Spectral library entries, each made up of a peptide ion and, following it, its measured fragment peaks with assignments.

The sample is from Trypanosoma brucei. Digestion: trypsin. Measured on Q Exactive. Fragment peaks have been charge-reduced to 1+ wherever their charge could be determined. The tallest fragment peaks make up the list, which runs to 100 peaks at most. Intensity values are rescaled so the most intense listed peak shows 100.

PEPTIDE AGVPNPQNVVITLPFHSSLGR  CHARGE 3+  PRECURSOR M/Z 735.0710
900.469 | 100 = y8
1764.977 | 79 = y16
212.103 | 37 = int PN
1029.539 | 37
129.103 | 33
1114.602 | 27 = y10
1326.755 | 27 = y12
1227.687 | 25 = y11
136.076 | 21
656.348 | 20 = y6
439.230 | 17 = b5
1013.555 | 15 = y9
120.081 | 14 = Imm-F
340.162 | 13 = int NPQ
1133.595 | 13
186.124 | 12 = int NV-CO
173.129 | 12 = int SL-CO
226.119 | 11 = int PQ
519.290 | 11 = y5
302.117 | 11
1067.573 | 11
101.071 | 11 = a2
201.124 | 10 = int SL
932.486 | 8
184.108 | 8 = int PN-CO
650.326 | 8 = int PNPQNV
327.130 | 8
159.092 | 8
538.300 | 8 = int PQNVV
174.059 | 8
1192.607 | 8
167.082 | 7
639.322 | 7 = y6-NH3
1067.584 | 7
147.113 | 7
1976.081 | 6 = y18
659.367 | 6 = y18 3+
749.391 | 6
104.053 | 6
803.419 | 6 = y7
497.236 | 6
720.377 | 6
411.235 | 6 = a5
1747.960 | 6 = y16-NH3
426.201 | 6
169.098 | 6
175.119 | 6 = y1
633.300 | 6
110.072 | 5 = Imm-H
228.134 | 5 = b3
689.322 | 5
670.321 | 5
130.086 | 5
2749.317 | 5
1021.475 | 5
887.461 | 5
945.514 | 5
1540.866 | 4
1267.619 | 4
146.063 | 4
1263.646 | 4
187.144 | 4 = int IT-CO
749.398 | 4
732.367 | 4
965.503 | 4
818.442 | 4
215.139 | 4 = int IT
296.195 | 4
945.522 | 4
197.129 | 3 = int VP
349.187 | 3
801.442 | 3
183.113 | 3 = int SL-H2O
141.102 | 3
198.088 | 3
261.156 | 3
398.207 | 3
865.484 | 3
344.157 | 3
758.420 | 3
719.370 | 3
942.396 | 3
313.186 | 3 = int NVV
551.251 | 3
129.066 | 3 = b2
480.208 | 3
115.087 | 3
770.445 | 3
834.459 | 3 = y15 2+
214.119 | 3 = int NV
371.138 | 3
258.146 | 3 = int SLG
1015.519 | 3
185.164 | 3
1539.842 | 3
1005.510 | 3
358.142 | 3
1417.744 | 3
963.523 | 3
207.112 | 3
Chance of being right: 99%